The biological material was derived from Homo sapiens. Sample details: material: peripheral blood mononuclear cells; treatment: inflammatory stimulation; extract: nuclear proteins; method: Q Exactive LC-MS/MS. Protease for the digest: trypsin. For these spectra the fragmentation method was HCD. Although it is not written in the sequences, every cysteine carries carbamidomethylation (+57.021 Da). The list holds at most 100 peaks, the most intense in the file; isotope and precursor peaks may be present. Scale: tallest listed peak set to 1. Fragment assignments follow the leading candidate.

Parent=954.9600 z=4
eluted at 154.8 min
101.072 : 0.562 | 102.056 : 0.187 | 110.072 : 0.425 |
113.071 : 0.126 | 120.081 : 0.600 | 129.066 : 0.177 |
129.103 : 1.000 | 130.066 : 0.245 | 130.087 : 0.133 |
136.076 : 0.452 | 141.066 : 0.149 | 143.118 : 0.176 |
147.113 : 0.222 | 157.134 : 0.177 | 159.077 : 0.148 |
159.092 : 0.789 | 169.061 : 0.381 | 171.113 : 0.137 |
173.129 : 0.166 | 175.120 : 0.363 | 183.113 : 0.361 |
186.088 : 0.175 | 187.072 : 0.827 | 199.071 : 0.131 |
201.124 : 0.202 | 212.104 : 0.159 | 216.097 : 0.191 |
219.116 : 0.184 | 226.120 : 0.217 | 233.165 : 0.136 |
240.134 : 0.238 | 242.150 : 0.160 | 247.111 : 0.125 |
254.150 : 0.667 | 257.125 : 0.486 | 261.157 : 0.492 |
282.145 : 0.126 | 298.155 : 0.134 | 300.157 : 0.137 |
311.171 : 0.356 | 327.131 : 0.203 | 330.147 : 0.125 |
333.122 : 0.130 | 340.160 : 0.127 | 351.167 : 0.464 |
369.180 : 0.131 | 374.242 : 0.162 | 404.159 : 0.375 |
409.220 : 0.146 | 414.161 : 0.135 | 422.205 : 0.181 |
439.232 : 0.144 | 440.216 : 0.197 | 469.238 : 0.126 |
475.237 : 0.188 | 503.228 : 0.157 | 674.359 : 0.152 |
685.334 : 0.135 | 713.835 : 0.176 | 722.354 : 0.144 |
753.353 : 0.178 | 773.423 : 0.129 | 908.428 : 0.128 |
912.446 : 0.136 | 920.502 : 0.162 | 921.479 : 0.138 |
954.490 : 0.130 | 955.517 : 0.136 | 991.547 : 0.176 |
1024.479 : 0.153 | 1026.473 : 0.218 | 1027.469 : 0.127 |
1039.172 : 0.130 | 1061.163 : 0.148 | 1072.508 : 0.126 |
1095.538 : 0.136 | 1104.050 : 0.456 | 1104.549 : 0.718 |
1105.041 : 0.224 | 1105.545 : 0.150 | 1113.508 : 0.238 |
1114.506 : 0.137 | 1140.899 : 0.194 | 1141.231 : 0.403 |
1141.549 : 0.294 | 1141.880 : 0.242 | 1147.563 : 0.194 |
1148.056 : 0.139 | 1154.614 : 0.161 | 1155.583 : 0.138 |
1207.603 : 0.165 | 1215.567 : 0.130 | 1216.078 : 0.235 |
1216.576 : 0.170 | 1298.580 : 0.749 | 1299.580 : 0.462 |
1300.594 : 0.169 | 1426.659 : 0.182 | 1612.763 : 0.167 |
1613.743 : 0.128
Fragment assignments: 175.120 y1 +R, 409.220 y3 +SF, 753.353 y7, 1026.473 y9 +SW, 1113.508 y10 +S, 1298.580 y12 +GQ, 1426.659 y13 +K, 713.835 y13²⁺, 1612.763 y14 +W, 1104.050 y20²⁺, 1147.563 y21²⁺ +S, 1216.078 y22²⁺ +H, 129.066 b2 +AG, 257.125 b3 +Q, 404.159 b4 +M[Oxidation], 503.228 b5 +V, 340.160 y6-NH3²⁺, 1095.538 y20-NH3²⁺, 439.232 b5-CH4SO, 685.334 b7-H2O, 1141.549 b12-H2O, 101.072 a2, 475.237 a5, 186.088 int. GAG, 216.097 int. GTG, 282.145 int. SPP, 333.122 int. GQM[Oxidation], 369.180 int. SPPS, 102.056 E immonium, 110.072 H immonium, 120.081 F immonium, 159.092 W immonium, 1027.469 y9 13C, 1104.549 y20²⁺ 13C, 1114.506 y10 13C, 1148.056 y21²⁺ 13C, 1216.576 y22²⁺ 13C, 1299.580 y12 13C, 1300.594 y12 13C2
Top hit: AGQM[Oxidation]VTVWAAGAGVAHSPPSTLVWKGQSSWGTGESFR (highly likely)
Mods: oxidation on M4
Chemical formula: C170H254N48O51S
Monoisotopic mass: 3815.8478 Da
Error: -9.7 ppm
Intensity explained: 44%
Backbone bonds with an ion: 15 of 36
Protein match: Lamin-B2 (LMNB2, Q03252)
Measured neutral mass: 3815.811 Da